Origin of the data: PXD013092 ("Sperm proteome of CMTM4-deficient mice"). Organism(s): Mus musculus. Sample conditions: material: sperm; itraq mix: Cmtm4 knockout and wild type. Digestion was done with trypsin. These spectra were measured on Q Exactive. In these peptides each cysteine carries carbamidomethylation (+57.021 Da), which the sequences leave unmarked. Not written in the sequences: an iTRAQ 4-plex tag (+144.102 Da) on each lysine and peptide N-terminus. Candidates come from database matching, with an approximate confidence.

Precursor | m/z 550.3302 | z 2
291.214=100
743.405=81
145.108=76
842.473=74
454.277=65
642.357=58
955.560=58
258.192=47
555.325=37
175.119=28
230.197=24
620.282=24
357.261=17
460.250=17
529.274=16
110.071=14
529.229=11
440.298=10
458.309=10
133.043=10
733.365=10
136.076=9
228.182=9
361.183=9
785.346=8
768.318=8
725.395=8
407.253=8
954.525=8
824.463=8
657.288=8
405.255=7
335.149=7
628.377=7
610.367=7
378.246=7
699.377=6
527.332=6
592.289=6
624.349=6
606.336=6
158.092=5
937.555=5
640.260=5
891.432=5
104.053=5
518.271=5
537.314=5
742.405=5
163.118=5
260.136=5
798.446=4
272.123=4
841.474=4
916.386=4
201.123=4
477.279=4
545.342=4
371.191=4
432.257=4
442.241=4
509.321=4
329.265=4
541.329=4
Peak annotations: y1 (291.214) | y2 (454.277) | y3 (555.325) | y4 (642.357) | y5 (743.405) | y6 (842.473) | b1 (258.192) | b2 (357.261) | b3 (458.309) | b4 (545.342) | y3-18 (537.314) | y4-18 (624.349) | y5-18 (725.395) | y6-18 (824.463) | b3-18 (440.298) | b4-18 (527.332) | b5-18 (628.377) | a1 (230.197) | a2 (329.265) | parent-18^2 (541.329) | internal VT (201.123) | imm(Y) (136.076) | tag ion (145.108)
Candidates, best first:
#1 IVTSTYK (high, 99%)
Modified residues: only the fixed ones
Chemical formula: C45[13C]6H86N10[15N]2O14
Calculated monoisotopic mass: 1098.6528 Da
Error: -6.4 ppm
Matched intensity: 64%
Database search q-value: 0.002
From protein: Cathepsin Z (Ctsz, Q9WUU7)
Neutral mass: 1098.646 Da
Residues whose order the peaks leave open: none